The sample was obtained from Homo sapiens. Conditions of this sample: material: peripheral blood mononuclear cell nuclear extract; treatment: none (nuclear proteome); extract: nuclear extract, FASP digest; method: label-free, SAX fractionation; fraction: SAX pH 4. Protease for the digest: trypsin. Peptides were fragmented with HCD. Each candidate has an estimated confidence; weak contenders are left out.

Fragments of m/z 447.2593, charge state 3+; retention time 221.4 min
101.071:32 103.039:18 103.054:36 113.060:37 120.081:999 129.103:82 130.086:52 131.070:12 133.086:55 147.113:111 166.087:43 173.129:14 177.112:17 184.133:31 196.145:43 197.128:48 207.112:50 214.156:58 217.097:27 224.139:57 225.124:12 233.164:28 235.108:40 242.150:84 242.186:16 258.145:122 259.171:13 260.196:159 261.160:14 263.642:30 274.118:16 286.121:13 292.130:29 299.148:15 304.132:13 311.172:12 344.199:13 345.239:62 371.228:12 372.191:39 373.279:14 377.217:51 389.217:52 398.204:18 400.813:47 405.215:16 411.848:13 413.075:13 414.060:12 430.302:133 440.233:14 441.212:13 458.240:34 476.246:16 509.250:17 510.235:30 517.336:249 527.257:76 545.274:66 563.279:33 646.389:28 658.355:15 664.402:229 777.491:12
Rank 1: QLFSSLFSGILK
P(correct): 99%
Calculated mass: 1338.7547 Da; Precursor mass error: +1.0 ppm; Explained intensity: 78%; Protein's organism: Homo sapiens; Measured neutral mass: 1338.756 Da; Stretches of unproven order: Q1-L2
Annotated peaks:
101.071 → a1
120.081 → Imm-F
129.103 → y1-H2O
130.086 → y1-NH3
147.113 → y1
207.112 → FS-CO internal
214.156 → a2
217.097 → FS-H2O internal
224.139 → b2-H2O
225.124 → b2-NH3
233.164 → LF-CO internal
235.108 → FS internal
242.150 → b2
242.186 → y2-H2O
258.145 → SGI internal
259.171 → y5++
260.196 → y2
261.160 → LF internal
274.118 → FSG-H2O internal
292.130 → FSG internal
371.228 → SGIL internal
372.191 → b3-NH3
373.279 → y3
389.217 → b3
405.215 → LFSG internal
430.302 → y4
458.240 → b4-H2O
476.246 → b4
517.336 → y5
545.274 → b5-H2O
563.279 → b5
646.389 → y6-H2O
658.355 → b6-H2O
664.402 → y6
777.491 → y7